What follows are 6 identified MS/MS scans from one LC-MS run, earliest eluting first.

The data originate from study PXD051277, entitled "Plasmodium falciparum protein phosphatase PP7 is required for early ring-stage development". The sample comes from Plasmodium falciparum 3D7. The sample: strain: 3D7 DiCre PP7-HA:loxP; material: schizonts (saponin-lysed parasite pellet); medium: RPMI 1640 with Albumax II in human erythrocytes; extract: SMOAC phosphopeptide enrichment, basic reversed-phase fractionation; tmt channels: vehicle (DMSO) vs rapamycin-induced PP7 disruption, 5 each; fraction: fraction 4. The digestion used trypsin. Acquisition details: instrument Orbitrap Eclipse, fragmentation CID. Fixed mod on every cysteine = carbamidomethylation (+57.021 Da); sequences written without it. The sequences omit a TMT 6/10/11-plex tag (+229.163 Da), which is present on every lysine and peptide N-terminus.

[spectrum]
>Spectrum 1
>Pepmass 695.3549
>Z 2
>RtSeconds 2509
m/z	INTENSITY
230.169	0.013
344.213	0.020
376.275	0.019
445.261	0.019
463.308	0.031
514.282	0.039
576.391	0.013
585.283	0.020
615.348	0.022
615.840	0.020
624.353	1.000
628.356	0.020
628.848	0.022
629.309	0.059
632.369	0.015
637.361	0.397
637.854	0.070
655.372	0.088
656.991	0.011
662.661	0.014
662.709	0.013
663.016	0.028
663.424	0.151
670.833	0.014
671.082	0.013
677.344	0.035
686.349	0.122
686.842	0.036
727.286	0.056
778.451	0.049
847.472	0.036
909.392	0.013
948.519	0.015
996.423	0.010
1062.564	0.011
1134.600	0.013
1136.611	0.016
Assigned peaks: {"y1": 376.275, "y2": 463.308, "y3": 576.391, "y4": 663.424, "y5": 778.451, "b1": 344.213, "b2": 445.261, "b4": 727.286, "y6-98": 847.472, "y7-98": 948.519, "b3-98": 514.282, "b4-98": 629.309, "b6-18": 909.392, "b7-18": 996.423, "parent-18(2+)": 686.349, "parent-17(2+)": 686.842, "cleaved tag": 230.169}
Proposed peptide: NTS[Phospho]DSLSK [0.98]
Bond coverage: 7 of 7; Species: Plasmodium falciparum; Observed mass: 1388.695 Da; Residues the ladder does not order: none

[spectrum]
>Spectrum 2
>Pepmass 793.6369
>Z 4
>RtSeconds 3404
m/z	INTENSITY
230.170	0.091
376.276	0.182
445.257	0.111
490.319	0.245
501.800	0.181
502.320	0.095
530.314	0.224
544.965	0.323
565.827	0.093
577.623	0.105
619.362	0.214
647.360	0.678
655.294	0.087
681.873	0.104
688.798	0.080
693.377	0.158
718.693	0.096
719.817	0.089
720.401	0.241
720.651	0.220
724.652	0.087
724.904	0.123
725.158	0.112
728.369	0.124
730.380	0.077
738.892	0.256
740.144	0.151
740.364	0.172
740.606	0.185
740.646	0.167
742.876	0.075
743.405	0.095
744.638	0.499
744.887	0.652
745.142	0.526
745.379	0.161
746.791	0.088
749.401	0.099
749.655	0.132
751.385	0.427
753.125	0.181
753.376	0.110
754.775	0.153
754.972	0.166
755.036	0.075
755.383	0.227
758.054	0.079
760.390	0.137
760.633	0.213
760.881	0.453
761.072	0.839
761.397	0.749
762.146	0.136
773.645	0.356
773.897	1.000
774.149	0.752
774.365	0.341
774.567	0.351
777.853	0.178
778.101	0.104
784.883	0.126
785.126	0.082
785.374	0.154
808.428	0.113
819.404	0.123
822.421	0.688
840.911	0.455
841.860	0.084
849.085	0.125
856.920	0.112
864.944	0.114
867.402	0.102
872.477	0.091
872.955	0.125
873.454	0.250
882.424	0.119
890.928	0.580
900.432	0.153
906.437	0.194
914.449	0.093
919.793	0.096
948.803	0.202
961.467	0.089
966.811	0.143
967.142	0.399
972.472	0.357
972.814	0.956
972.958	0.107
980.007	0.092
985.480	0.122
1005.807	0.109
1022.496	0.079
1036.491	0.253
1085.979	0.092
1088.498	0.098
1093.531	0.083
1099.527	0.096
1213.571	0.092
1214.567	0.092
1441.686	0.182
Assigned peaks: {"y1": 376.276, "y2": 490.319, "y3": 619.362, "y5(2+)": 445.257, "y6(2+)": 501.800, "y7(2+)": 565.827, "y8(2+)": 647.360, "y11(3+)": 577.623, "b3": 530.314, "b4": 693.377, "b5": 822.421, "b6": 985.480, "b7": 1099.527, "b8": 1213.571, "b10": 1441.686, "y5-17": 872.477, "y9-98(2+)": 681.873, "y10-98(2+)": 738.892, "y11-18(2+)": 856.920, "b13-98(2+)": 890.928, "b15-98(2+)": 1036.491, "a3": 502.320, "cleaved tag": 230.170, "b8 iso1": 1214.567}
Proposed peptide: SNVYEYNNVERNS[Phospho]YQINRENK [0.99]
Bond coverage: 14 of 20; Species: Plasmodium falciparum; Observed mass: 3170.518 Da; Residues the ladder does not order: S1-V3, V9-E10, R11-S13, N17-R18

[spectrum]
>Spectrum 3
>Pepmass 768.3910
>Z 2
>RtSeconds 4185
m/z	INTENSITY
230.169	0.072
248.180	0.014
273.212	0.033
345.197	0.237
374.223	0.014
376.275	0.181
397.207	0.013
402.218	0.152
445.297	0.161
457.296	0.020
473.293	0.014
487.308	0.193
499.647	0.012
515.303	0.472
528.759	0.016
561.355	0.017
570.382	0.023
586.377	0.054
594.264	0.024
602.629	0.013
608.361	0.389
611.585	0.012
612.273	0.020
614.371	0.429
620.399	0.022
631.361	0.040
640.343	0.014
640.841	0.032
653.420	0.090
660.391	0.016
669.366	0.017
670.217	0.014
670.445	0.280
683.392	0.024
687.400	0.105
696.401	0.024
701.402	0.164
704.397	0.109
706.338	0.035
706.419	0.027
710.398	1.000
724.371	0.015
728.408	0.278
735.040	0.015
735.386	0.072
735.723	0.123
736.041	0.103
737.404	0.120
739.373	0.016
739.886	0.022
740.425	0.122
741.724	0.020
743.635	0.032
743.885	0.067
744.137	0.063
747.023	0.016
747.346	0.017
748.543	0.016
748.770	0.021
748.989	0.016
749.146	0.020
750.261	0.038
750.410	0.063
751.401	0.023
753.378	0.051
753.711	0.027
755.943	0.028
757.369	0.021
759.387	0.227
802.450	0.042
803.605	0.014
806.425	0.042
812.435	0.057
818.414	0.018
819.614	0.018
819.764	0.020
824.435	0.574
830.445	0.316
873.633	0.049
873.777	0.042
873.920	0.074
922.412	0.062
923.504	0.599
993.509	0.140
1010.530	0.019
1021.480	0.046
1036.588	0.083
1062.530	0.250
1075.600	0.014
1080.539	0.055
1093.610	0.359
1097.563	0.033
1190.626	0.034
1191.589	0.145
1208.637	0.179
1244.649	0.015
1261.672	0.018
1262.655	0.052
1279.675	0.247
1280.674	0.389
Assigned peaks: {"y1": 376.275, "y3": 706.338, "y5": 922.412, "y6": 1021.480, "y8": 1191.589, "b1": 345.197, "b2": 402.218, "b3": 515.303, "b4": 614.371, "b5": 701.402, "b6": 830.445, "b7": 993.509, "y2-98": 445.297, "y3-98": 608.361, "y4-98": 737.404, "y5-98": 824.435, "y6-98": 923.504, "y7-98": 1036.588, "y8-98": 1093.610, "b5-18": 683.392, "b6-18": 812.435, "b8-98": 1062.530, "a2": 374.223, "a3": 487.308, "a4": 586.377, "a6": 802.450, "parent-18(2+)": 759.387, "cleaved tag": 230.169}
Proposed peptide: DGIVSEYS[Phospho]K [0.99]
Bond coverage: 8 of 8; Species: Plasmodium falciparum; Observed mass: 1534.767 Da; Residues the ladder does not order: none

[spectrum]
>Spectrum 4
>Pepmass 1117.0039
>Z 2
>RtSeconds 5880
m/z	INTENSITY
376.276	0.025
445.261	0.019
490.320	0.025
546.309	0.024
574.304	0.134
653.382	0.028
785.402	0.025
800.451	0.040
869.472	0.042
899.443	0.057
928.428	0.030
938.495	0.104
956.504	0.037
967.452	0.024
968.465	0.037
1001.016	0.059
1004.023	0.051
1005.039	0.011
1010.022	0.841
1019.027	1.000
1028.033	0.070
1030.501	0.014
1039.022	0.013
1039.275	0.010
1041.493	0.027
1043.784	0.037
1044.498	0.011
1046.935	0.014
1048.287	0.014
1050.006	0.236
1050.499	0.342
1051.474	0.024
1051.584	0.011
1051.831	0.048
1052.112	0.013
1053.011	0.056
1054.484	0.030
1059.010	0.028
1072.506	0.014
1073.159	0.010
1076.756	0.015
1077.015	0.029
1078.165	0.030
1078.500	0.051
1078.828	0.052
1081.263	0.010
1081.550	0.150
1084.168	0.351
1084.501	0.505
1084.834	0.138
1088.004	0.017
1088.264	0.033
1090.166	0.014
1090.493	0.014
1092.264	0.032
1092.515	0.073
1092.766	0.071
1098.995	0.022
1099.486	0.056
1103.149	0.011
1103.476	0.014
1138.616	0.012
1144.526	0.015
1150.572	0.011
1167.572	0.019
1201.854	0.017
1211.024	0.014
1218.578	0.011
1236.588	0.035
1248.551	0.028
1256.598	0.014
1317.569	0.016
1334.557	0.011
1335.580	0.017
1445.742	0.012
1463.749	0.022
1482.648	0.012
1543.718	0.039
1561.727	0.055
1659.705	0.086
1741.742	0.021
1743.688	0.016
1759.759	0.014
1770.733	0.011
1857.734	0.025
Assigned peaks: {"y1": 376.276, "y2": 490.320, "y3": 653.382, "y4": 800.451, "y5": 967.452, "y6": 1054.484, "y7": 1167.572, "y8": 1334.557, "y11": 1659.705, "b2": 445.261, "b3": 574.304, "b5": 785.402, "b6": 899.443, "b12": 1743.688, "b13": 1857.734, "y5-98": 869.472, "y6-98": 956.504, "y8-98": 1236.588, "y11-98": 1561.727, "y12-18": 1770.733, "b7-98": 968.465, "b8-98": 1081.550, "b9-18": 1248.551, "b10-98": 1335.580, "b11-98": 1482.648, "b13-98": 1759.759, "a3": 546.309}
Proposed peptide: TNEPNNS[Phospho]ISS[Phospho]FYNK [0.95]
Bond coverage: 11 of 13; Species: Plasmodium falciparum; Observed mass: 2231.993 Da; Residues the ladder does not order: T1-N2, P4-N5

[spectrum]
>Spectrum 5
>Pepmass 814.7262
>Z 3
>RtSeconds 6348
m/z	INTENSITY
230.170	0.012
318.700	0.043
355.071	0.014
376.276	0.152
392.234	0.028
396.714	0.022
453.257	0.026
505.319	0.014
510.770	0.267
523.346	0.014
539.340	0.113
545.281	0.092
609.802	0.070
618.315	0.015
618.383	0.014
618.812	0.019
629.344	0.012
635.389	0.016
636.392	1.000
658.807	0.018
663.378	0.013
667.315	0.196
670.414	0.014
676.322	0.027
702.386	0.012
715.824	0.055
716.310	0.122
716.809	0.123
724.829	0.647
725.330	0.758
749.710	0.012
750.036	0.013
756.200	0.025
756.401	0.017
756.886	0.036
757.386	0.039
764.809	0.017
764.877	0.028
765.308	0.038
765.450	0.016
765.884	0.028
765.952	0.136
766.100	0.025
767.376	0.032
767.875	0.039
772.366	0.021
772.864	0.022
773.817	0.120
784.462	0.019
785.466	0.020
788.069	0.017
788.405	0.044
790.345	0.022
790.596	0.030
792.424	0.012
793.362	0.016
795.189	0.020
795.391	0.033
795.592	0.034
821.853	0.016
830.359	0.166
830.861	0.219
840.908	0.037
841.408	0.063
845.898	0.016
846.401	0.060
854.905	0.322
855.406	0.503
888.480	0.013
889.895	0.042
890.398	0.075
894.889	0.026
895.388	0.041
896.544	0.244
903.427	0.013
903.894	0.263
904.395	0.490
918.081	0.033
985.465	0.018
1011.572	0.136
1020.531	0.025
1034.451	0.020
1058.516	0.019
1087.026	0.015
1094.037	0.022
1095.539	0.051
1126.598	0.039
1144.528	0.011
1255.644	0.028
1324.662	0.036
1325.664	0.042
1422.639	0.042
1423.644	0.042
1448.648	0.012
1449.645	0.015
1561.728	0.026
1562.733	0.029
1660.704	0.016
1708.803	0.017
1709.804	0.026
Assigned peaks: {"y1": 376.276, "y2": 539.340, "y3": 636.392, "y3(2+)": 318.700, "y4(2+)": 392.234, "y5": 896.544, "y6": 1011.572, "y7": 1126.598, "y8": 1255.644, "y9": 1422.639, "y12(2+)": 890.398, "b3": 663.378, "b4": 792.424, "b4(2+)": 396.714, "b5(2+)": 453.257, "b6": 1020.531, "b6(2+)": 510.770, "b9(2+)": 716.310, "b10(2+)": 773.817, "b11(2+)": 830.359, "b12(2+)": 903.894, "y3-18": 618.383, "y4-18": 765.450, "y9-98": 1324.662, "y12-98(2+)": 841.408, "b5-17": 888.480, "b7-98(2+)": 545.281, "b8-98(2+)": 609.802, "b9-98(2+)": 667.315, "b10-98": 1448.648, "b10-98(2+)": 724.829, "b10-18(2+)": 764.809, "b10-17(2+)": 765.308, "b11-98": 1561.728, "b11-17(2+)": 821.853, "b12-98": 1708.803, "b12-98(2+)": 854.905, "b12-18(2+)": 894.889, "b12-17(2+)": 895.388, "b13-98(2+)": 903.427, "a3": 635.389, "cleaved tag": 230.170, "b9(2+) iso1": 716.809, "b10-98(2+) iso1": 725.330, "b11(2+) iso1": 830.861, "b12-98(2+) iso1": 855.406, "b12(2+) iso1": 904.395, "y9-98 iso1": 1325.664, "y9 iso1": 1423.644, "b10-98 iso1": 1449.645, "b11-98 iso1": 1562.733, "b12-98 iso1": 1709.804}
Proposed peptide: YNREIDS[Phospho]EDDIFPYK [0.99]
Bond coverage: 12 of 14; Species: Plasmodium falciparum; Observed mass: 2441.157 Da; Residues the ladder does not order: Y1-R3

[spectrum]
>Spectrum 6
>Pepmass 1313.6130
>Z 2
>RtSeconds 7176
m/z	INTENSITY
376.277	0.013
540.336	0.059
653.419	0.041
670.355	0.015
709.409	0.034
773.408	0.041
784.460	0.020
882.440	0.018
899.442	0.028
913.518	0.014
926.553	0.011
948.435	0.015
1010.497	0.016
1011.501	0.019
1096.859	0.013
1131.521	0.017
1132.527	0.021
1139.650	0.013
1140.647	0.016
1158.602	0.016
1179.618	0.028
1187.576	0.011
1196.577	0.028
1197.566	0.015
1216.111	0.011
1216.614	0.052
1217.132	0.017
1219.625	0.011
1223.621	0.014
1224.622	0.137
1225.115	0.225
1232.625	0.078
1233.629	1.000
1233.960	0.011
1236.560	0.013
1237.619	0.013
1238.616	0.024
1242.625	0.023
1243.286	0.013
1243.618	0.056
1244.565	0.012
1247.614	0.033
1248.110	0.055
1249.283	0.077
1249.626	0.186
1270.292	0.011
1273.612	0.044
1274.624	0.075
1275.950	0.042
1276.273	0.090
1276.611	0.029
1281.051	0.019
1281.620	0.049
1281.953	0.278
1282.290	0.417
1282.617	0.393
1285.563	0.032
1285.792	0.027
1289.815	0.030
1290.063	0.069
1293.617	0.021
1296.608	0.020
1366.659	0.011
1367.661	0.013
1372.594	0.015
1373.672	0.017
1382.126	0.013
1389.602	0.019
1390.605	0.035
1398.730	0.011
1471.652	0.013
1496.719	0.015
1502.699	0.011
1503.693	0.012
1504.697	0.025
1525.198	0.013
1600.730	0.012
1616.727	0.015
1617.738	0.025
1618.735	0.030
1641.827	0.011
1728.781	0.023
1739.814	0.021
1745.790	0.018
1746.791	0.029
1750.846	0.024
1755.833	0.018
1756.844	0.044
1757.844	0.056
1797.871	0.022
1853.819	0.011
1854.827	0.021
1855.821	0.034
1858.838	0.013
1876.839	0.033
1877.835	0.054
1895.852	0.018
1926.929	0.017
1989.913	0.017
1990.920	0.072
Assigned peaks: {"y1": 376.277, "y4": 773.408, "y7": 1131.521, "y9": 1389.602, "y10": 1502.699, "y11": 1616.727, "b5": 882.440, "b6": 1010.497, "b8": 1237.619, "b9": 1366.659, "b13": 1853.819, "y4-64": 709.409, "y9-17": 1372.594, "y13-17": 1858.838, "b3-98": 540.336, "b4-98": 653.419, "b5-98": 784.460, "b8-98": 1139.650, "b8-18": 1219.625, "b13-98": 1755.833, "b15-98": 1989.913, "parent-64(2+)": 1281.620, "b6 iso1": 1011.501, "y7 iso1": 1132.527, "b8-98 iso1": 1140.647, "b9 iso1": 1367.661, "y10 iso1": 1503.693, "y11 iso1": 1617.738, "y11 iso2": 1618.735, "b13 iso1": 1854.827, "b13 iso2": 1855.821}
Proposed peptide: NLT[Phospho]LMQNIEENEDM[Oxidation]SYK [0.90]
Bond coverage: 8 of 16; Species: Plasmodium falciparum; Observed mass: 2625.211 Da; Residues the ladder does not order: N1-M5, N11-D13, M14-Y16